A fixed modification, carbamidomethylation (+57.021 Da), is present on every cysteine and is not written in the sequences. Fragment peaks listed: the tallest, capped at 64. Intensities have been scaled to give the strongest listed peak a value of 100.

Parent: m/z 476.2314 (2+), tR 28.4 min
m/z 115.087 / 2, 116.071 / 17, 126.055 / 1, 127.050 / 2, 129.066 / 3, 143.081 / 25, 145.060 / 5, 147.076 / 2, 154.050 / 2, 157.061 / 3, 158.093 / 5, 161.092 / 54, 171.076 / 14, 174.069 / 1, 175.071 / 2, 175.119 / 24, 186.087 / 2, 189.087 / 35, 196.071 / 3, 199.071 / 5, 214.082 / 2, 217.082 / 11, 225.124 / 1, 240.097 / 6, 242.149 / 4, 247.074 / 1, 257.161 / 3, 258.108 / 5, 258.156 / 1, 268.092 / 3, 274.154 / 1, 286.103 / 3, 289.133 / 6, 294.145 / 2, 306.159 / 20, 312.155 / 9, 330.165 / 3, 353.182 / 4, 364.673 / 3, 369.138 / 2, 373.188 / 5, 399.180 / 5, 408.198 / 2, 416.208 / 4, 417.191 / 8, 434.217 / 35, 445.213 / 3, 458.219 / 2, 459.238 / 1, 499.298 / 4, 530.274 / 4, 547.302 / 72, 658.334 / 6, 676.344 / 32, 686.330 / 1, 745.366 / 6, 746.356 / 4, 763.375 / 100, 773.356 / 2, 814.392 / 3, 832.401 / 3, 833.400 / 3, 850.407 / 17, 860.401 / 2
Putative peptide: TSSELQMR
Reliability: confident, 99%
Modified residues: none; Chemical formula: C37H66N12O15S; Theoretical neutral mass: 950.4491 Da; Explained intensity: 79%; Bonds covered: 7 of 7; From protein: Sperm acrosome membrane-associated protein 1 (SPACA1, Q9HBV2); Location: 201-208; Protein's organism: Homo sapiens; Neutral mass: 950.448 Da; Order taken from the database: none
Ion assignments: 175.119 -> y1 | 306.159 -> y2 | 434.217 -> y3 | 547.302 -> y4 | 274.154 -> y4^2 | 676.344 -> y5 | 763.375 -> y6 | 850.407 -> y7 | 189.087 -> b2 | 158.093 -> y1-NH3 | 289.133 -> y2-NH3 | 416.208 -> y3-H2O | 417.191 -> y3-NH3 | 530.274 -> y4-NH3 | 658.334 -> y5-H2O | 330.165 -> y5-NH3^2 | 745.366 -> y6-H2O | 746.356 -> y6-NH3 | 373.188 -> y6-H2O^2 | 832.401 -> y7-H2O | 171.076 -> b2-H2O | 258.108 -> b3-H2O | 161.092 -> a2 | 147.076 -> int. SS-CO | 157.061 -> int. SS-H2O | 175.071 -> int. SS | 199.071 -> int. SE-H2O | 217.082 -> int. SE | 242.149 -> int. LQ | 833.400 -> y7-H2O isotope

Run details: The sample comes from Homo sapiens. Fragmentation type: HCD.